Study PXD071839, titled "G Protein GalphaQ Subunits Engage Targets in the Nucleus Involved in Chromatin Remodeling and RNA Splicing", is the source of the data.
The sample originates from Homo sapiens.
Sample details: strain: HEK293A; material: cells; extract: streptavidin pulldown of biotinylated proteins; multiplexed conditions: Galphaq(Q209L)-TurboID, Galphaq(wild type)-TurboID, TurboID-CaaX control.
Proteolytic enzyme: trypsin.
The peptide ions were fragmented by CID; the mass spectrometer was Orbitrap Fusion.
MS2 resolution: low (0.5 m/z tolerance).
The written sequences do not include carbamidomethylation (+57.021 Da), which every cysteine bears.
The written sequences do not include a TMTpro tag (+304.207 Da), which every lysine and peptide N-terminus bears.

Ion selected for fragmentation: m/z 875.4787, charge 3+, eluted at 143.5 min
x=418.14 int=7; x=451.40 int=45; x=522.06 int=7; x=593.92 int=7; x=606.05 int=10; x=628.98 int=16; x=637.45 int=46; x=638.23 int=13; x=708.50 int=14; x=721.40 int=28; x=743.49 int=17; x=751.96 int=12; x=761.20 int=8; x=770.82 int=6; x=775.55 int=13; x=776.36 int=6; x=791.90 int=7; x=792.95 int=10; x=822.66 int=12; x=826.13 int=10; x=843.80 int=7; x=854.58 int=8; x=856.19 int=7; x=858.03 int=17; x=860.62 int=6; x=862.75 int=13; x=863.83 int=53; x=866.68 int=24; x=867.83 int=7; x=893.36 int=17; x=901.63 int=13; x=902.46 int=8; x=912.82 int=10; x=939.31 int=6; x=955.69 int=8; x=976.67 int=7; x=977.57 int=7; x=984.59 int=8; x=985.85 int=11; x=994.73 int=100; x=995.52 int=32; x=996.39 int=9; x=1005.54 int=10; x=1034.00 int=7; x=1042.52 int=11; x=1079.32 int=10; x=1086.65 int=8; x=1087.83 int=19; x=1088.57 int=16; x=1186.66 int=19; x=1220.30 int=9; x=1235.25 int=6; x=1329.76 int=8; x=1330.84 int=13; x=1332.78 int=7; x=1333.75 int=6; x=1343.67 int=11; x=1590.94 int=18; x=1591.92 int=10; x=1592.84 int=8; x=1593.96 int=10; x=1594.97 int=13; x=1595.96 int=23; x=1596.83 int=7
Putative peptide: INT(-18.01)QWLLTSGTTEANAWK (prob. 0.75); else none of these (prob. 0.25)
Peak annotations: b16++ = 994.73 | y2 = 637.45 | y1 = 451.40 | b13++ = 866.68 | b17++ = 1087.83 | b4 = 743.49 | b8++ = 628.98 | y3 = 708.50 | y4 = 822.66 | b16-H2O++ = 985.85 | b9 = 1343.67 | b6 = 1042.52 | b12-H2O++ = 792.95 | y15++ or y6-NH3 = 1005.54 | y12++ = 791.90